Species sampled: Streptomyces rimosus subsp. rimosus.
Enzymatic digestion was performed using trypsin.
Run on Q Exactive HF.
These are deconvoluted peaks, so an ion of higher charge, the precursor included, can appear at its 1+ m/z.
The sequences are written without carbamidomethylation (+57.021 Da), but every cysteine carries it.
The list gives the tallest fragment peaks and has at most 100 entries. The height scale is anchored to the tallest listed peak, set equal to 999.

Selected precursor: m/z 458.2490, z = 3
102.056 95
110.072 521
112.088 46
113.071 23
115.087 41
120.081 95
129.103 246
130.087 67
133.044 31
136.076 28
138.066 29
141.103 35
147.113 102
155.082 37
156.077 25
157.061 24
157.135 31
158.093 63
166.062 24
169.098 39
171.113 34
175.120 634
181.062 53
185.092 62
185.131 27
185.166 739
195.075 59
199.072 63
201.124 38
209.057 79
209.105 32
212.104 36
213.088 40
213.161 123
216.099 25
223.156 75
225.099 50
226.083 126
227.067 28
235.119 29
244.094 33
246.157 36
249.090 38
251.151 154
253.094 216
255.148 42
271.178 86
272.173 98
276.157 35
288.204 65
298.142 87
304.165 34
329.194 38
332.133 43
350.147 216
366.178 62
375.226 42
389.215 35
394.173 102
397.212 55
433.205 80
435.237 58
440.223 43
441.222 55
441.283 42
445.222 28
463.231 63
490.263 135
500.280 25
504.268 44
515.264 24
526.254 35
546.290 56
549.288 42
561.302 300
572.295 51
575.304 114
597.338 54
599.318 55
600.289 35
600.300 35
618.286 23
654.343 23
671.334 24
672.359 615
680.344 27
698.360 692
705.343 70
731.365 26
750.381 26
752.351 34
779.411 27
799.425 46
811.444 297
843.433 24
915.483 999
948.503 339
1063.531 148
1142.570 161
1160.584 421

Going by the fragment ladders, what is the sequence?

The precursor, m/z 458.2490 with charge state 3+, has neutral mass 1371.725 Da.

In the y series, reading runs from the C-terminus and begins at water plus a proton (19.018):
y1 175.120: +156.102 = R
y3 389.215: +214.095 = a gap (could be D + V, in either order)
y4 490.263: +101.048 = T
y5 561.302: +71.039 = A
y6 698.360: +137.058 = H
y7 811.444: +113.084 = L/I
y8 948.503: +137.059 = H
y9 1063.531: +115.028 = D
y10 1160.584: +97.053 = P
Last y -> MH+ (whole peptide): 212.15 = a gap (could be L/I + V, in either order)

So far the sequence reads {212.15}PDHLHAT{214.095}R, with masses in place of the unread parts. Any L could be I.

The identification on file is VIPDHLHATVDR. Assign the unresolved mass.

Gap 212.15 -> VI (212.152)
Gap 214.095 -> VD (214.095)
Total: 1371.726 Da calculated, 1371.725 Da from the precursor.

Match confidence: confident, 99%
Ions assigned: 175.120 is y1; 389.215 is y3; 490.263 is y4; 561.302 is y5; 698.360 is y6; 811.444 is y7; 948.503 is y8; 1063.531 is y9; 1160.584 is y10; 213.161 is b2; 158.093 is y1-NH3; 680.344 is y6-H2O; 1142.570 is y10-H2O; 329.194 is b6-H2O++; 185.166 is a2; 185.092 is internal PD-CO; 201.124 is internal TV; 209.105 is internal HA; 213.088 is internal PD; 223.156 is internal HL-CO; 225.099 is internal DH-CO; 251.151 is internal HL; 253.094 is internal DH; 350.147 is internal PDH; 366.178 is internal DHL; 463.231 is internal IPDH; 600.289 is internal PDHLH; 110.072 is imm. H; 112.088 is imm. R-NH3